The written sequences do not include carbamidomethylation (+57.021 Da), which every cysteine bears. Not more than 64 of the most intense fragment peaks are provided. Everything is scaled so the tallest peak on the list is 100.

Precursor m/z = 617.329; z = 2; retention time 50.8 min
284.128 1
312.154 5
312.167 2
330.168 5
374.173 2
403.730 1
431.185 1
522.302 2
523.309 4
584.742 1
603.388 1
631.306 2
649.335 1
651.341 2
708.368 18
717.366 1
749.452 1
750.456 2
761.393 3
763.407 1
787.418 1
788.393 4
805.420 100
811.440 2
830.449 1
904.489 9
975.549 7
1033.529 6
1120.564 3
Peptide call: LSEVPGEFTVR
Match confidence: secure, 99%
Modified residues: none
Chemical formula: C55H88N14O18
Share of listed intensity explained: 81%
Cleavages seen: 7 of 10
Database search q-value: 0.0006
Protein: Alpha-2-macroglobulin-like (LOC116038854, A0A8C9Y2E2)
Annotated peaks:
- b3-18, 312.154
- b3, 330.168
- y4, 522.302
- internal-PGEFTV, 631.306
- y5, 651.341
- y6, 708.368
- y7-17, 788.393
- y7, 805.420
- y8, 904.489
- y9, 1033.529
- y10, 1120.564

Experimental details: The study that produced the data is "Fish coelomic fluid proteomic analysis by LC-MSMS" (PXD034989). Enzyme used for proteolysis: trypsin. The experiment used timsTOF Pro as its mass spectrometer.